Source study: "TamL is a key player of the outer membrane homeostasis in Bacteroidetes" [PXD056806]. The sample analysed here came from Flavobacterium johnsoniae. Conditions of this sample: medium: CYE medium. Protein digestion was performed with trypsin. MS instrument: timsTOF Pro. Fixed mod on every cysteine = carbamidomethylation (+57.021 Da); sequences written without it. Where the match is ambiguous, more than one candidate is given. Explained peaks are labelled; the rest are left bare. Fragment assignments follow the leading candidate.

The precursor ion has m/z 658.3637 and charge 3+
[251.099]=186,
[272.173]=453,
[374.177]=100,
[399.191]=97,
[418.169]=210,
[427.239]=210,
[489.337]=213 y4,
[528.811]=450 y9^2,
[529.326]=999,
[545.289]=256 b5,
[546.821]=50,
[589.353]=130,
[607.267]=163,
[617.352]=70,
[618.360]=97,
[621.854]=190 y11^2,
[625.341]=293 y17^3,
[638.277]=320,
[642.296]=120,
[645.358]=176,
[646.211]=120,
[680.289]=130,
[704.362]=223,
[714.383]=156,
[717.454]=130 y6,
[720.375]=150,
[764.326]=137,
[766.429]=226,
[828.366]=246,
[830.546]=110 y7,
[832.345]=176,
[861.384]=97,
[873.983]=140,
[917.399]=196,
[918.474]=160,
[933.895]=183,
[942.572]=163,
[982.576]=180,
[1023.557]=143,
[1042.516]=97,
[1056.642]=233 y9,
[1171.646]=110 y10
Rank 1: VKSETVSADPEIVELTKK
Certainty: very likely
Theoretical neutral mass: 1972.0728 Da; Mass error: -1.8 ppm; Matched intensity: 24%; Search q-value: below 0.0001